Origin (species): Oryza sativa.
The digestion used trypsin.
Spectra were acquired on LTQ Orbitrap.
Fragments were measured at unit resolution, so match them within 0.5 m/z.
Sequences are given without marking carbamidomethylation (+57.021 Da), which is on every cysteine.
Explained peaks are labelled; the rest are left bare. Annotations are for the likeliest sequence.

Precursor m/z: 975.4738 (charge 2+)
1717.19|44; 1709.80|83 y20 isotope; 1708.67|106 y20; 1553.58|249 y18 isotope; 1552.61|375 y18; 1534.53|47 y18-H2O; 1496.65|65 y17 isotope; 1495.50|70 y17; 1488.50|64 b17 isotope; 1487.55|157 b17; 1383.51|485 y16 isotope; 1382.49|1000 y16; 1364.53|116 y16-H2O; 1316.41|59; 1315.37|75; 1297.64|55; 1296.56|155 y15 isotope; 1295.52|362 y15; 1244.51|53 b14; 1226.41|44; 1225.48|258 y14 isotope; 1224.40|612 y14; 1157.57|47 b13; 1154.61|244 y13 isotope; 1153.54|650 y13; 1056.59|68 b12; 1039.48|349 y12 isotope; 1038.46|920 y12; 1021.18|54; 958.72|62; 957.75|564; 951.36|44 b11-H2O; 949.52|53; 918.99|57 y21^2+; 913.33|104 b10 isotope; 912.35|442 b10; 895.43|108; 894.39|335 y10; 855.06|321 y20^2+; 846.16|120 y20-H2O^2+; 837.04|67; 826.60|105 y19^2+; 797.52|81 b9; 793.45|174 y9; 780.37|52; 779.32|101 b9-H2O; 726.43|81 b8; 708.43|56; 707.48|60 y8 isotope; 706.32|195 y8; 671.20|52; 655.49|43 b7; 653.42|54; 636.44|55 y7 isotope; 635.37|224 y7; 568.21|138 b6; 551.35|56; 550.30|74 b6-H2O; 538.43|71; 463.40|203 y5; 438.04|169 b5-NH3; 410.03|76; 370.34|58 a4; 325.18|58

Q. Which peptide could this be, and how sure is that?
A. LQGVGISAADGSTSAGDASASK
Conf.: 0.99

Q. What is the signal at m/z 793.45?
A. The ion y9 gives the peak at m/z 793.45; it corresponds to the last 9 residues (SAGDASASK), charge 1+.

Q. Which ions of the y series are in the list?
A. y5, y7, y8, y9, y10, y12, y13, y14, y15, y16, y17, y18, y19, y20 and y21.